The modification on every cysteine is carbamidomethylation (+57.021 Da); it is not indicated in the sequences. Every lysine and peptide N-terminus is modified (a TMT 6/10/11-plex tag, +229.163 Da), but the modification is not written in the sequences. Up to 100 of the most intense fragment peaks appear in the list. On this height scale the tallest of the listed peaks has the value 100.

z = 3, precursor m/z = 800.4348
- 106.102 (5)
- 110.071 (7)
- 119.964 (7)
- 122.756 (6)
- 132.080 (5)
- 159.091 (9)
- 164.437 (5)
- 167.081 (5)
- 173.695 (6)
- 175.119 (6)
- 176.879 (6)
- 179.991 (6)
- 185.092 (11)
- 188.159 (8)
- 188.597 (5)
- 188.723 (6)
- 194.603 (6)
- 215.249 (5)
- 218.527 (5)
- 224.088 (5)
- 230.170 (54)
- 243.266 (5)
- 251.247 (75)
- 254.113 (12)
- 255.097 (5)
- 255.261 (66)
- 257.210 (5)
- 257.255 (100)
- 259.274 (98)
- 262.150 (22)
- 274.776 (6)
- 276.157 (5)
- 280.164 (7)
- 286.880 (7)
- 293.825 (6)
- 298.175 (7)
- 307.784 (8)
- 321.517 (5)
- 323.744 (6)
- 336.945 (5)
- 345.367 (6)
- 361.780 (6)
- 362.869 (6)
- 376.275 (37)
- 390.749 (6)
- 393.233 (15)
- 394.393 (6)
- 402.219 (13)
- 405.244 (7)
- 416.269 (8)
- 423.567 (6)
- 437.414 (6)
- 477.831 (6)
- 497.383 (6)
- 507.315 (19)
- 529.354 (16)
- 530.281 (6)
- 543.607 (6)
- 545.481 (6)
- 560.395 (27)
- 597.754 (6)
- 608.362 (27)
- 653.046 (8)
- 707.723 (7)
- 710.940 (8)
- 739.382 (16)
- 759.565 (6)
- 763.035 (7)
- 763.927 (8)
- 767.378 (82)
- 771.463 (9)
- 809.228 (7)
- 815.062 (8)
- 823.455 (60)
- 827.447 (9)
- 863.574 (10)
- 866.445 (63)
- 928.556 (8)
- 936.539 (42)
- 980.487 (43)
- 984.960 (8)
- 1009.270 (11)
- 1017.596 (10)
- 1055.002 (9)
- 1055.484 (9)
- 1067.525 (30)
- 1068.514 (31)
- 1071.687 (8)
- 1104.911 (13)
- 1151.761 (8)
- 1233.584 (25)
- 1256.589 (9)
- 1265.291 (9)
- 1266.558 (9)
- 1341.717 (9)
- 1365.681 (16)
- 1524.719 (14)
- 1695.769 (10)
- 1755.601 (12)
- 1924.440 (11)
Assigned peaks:
230.17	tag ion
280.16	internal PSL-H2O
298.18	internal PSL
376.28	y1
393.23	b1
507.32	y2
608.36	y3
739.38	a5
767.38	b5
823.46	y5
866.45	b6
936.54	y6
980.49	b7
1017.60	y7-H2O
1067.53	b8
1233.58	b10-H2O
Likeliest peptide: YTGSEVNSPSLVISQTMK
Est. probability: 99%
Alternatives: none in contention
Modified residues: only the fixed ones
Error: +0.3 ppm
Explained intensity: 35%
Cleavages seen: 10 of 17
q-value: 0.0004

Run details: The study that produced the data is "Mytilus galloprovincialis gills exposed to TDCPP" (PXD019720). Sampled organism(s): Mytilus galloprovincialis. Proteolysis: trypsin. Spectrometer: LTQ Orbitrap Elite.